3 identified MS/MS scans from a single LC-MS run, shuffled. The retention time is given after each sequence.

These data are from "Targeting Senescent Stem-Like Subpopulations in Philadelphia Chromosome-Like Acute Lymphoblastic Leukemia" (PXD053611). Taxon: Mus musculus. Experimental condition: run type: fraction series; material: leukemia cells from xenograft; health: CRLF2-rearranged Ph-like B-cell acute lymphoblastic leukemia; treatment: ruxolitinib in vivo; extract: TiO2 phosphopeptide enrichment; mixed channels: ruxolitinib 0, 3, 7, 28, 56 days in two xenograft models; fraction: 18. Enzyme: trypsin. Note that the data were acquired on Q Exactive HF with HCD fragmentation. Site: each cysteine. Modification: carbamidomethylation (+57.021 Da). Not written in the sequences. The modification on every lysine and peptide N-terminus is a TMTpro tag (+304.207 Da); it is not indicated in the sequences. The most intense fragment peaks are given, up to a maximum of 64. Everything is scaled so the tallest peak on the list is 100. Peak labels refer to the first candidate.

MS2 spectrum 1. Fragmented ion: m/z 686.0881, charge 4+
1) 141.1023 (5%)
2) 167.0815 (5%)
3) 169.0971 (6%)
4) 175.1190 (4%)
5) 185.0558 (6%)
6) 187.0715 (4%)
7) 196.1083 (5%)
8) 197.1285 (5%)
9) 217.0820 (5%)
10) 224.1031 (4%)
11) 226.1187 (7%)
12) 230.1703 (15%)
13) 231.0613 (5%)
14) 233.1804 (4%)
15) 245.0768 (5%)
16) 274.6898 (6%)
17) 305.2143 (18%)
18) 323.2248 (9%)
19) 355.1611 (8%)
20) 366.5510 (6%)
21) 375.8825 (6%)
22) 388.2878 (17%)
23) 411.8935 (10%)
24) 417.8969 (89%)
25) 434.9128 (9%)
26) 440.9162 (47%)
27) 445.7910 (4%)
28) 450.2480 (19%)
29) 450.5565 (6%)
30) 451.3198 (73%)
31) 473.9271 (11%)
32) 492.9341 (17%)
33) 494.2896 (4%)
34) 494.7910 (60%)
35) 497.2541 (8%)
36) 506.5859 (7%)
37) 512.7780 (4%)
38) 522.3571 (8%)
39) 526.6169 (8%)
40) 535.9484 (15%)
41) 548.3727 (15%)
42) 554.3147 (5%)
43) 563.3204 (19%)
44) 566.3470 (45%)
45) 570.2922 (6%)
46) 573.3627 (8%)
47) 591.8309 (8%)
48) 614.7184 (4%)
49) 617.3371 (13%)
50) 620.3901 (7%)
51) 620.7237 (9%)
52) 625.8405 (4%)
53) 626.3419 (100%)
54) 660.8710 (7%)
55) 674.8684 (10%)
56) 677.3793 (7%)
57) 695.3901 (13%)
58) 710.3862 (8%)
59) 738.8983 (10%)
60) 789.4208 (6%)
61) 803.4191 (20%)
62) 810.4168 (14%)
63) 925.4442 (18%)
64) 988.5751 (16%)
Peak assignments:
y1: 451.3198
y2: 566.3470
y3: 695.3901
y4: 810.4168
y5: 925.4442
b6: 988.5751
b6^2+: 494.7910
b7^2+: 563.3204
b7^3+: 375.8825
b8^2+: 591.8309
b9^3+: 450.5565
b11^3+: 506.5859
y3-H2O: 677.3793
b7-H2O^2+: 554.3147
b9-H3PO4^2+: 626.3419
b10-H3PO4^2+: 674.8684
b11-H3PO4^2+: 710.3862
b12-H3PO4^2+: 738.8983
b13-H3PO4^2+: 803.4191
int. PA-CO: 141.1023
int. PA: 169.0971
int. EG: 187.0715
int. DE-CO: 217.0820
int. PAG: 226.1187
int. DD: 231.0613
int. DE: 245.0768
int. PAGE: 355.1611
whole tag: 305.2143
Interpretation: RILEGDHGS(+79.97)PAGEIDDEDK (0.99)
Eluted at 70.0 min

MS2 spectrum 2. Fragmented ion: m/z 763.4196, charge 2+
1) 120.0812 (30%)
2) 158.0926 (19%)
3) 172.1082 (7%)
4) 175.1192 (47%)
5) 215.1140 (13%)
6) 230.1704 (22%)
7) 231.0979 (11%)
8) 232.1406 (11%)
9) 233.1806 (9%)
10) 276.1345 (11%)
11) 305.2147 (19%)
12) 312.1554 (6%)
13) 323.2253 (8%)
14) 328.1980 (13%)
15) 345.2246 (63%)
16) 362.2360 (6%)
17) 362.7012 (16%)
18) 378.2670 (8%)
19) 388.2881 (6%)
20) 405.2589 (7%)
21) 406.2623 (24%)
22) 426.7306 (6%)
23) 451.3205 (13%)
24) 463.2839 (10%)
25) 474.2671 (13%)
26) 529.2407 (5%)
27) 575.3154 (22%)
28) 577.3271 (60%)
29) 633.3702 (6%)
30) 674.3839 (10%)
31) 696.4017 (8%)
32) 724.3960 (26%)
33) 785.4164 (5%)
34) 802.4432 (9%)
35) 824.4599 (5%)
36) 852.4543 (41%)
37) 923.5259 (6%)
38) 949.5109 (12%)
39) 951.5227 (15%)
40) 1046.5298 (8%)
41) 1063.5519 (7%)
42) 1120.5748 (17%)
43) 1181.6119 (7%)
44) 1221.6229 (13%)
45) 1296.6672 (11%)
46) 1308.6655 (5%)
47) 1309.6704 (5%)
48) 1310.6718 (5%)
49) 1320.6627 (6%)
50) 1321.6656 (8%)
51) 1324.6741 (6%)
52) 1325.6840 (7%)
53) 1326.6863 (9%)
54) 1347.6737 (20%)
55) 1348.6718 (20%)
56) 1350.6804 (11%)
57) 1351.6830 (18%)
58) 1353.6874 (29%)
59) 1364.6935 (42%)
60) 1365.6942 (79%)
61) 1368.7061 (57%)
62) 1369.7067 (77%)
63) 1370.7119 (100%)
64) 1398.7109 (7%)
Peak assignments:
y1: 175.1192
y2: 232.1406
y3: 345.2246
y4: 474.2671
y5: 575.3154
y6: 674.3839
y7: 802.4432
y8: 949.5109
y9: 1063.5519
y10: 1120.5748
b1: 406.2623
b2: 463.2839
b3: 577.3271
b4: 724.3960
b5: 852.4543
b6: 951.5227
b8: 1181.6119
y1-NH3: 158.0926
y2-NH3: 215.1140
y3-NH3: 328.1980
y7-NH3: 785.4164
y9-NH3: 1046.5298
a1: 378.2670
a4: 696.4017
a5: 824.4599
a6: 923.5259
int. TE: 231.0979
int. FQ: 276.1345
imm F: 120.0812
whole tag: 305.2147
Interpretation: TGNFQVTELGR (0.99)
Eluted at 62.6 min

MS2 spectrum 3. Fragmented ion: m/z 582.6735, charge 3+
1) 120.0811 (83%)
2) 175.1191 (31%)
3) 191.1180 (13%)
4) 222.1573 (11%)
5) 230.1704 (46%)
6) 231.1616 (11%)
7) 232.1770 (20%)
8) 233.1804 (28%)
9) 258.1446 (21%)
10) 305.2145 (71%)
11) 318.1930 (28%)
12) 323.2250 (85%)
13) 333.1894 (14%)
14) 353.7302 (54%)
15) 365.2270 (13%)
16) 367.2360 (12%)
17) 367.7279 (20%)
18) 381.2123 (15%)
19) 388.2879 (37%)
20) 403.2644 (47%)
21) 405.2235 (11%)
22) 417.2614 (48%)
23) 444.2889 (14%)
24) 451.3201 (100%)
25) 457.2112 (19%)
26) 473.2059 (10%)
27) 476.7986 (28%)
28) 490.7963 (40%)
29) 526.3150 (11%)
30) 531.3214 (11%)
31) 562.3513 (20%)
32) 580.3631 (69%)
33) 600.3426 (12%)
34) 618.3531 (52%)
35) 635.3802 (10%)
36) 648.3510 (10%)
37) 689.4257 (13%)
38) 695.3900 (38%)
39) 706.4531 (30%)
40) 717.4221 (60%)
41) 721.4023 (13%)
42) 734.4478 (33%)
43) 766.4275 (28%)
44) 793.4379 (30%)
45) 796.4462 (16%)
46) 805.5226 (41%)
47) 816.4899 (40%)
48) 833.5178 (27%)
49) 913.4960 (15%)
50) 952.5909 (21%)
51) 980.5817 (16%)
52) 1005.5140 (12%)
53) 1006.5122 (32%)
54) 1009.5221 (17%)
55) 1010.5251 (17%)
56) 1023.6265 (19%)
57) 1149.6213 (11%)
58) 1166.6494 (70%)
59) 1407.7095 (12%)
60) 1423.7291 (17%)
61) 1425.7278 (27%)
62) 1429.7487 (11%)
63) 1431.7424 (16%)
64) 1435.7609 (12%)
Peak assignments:
y1: 451.3201
y2: 580.3631
y3: 695.3900
y4: 766.4275
y5: 913.4960
b1^2+: 231.1616
b3: 635.3802
b3^2+: 318.1930
b4: 734.4478
b4^2+: 367.7279
b5: 833.5178
b5^2+: 417.2614
b6: 980.5817
b6^2+: 490.7963
b7^2+: 526.3150
b8: 1166.6494
b9^2+: 648.3510
y2-H2O: 562.3513
b2-NH3: 531.3214
b3-NH3: 618.3531
b4-NH3: 717.4221
b5-NH3: 816.4899
b8-NH3: 1149.6213
a4: 706.4531
a5: 805.5226
a6: 952.5909
imm F: 120.0811
whole tag: 305.2145
Interpretation: RSSVVFADEK (0.99)
Eluted at 63.0 min